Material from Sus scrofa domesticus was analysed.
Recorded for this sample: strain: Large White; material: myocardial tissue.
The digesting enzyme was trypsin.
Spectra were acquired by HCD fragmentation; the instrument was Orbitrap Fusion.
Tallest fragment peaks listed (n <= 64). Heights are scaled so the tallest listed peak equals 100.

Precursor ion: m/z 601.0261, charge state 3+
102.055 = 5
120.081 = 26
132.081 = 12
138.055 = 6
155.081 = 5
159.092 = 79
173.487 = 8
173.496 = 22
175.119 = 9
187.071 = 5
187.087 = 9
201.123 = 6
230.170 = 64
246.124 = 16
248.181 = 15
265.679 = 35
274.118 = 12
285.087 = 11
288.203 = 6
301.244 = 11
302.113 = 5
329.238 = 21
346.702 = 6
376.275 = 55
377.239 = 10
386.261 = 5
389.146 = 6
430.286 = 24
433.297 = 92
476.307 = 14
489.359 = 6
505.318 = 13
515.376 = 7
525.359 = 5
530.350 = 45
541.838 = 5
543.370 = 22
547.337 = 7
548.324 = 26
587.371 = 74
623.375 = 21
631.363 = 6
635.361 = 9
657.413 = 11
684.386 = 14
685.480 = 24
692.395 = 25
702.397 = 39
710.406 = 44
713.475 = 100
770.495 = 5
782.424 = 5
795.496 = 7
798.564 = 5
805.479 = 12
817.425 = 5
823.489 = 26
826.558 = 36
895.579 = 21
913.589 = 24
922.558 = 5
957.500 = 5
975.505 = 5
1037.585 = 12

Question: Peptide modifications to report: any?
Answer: Yes, list a TMT 6/10/11-plex tag on the N-terminus and a TMT 6/10/11-plex tag on K13.

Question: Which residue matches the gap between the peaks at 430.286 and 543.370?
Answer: A difference of 113.084 is observed; it matches leucine or isoleucine (L/I), residue mass 113.084.

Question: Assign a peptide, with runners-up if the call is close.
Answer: [TMT6plex]-VTIGLLSWDGPGK[TMT6plex]
Reliability: 0.99

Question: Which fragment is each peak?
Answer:
713.475	b5
433.297	y2
159.092	imm(W)
587.371	y4
230.170	whole tag
376.275	y1
530.350	y3
702.397	y5
826.558	b6
265.679	y3++
913.589	b7
685.480	a5
430.286	b2
543.370	b3
329.238	b1
895.579	b7-H2O
246.124	internal-SW-CO
684.386	y5-H2O
274.118	internal-SW
301.244	a1
515.376	a3
201.123	internal-LS
389.146	internal-SWD
975.505	y7
155.081	internal-GP
302.113	internal-WD
525.359	b3-H2O
957.500	y7-H2O
798.564	a6

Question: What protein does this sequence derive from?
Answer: Inter-alpha-trypsin inhibitor heavy chain H4 (ITIH4, P79263), residues 834 to 846; number of other genes with the same peptide: 11.

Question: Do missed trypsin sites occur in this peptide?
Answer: No missed sites.

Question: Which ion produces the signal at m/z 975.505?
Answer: Identity of m/z 975.505: y7 - the last 7 residues (SWDGPGK), charge 1+.

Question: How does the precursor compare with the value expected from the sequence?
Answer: m/z (calc) = 601.0256; error = +0.8 ppm.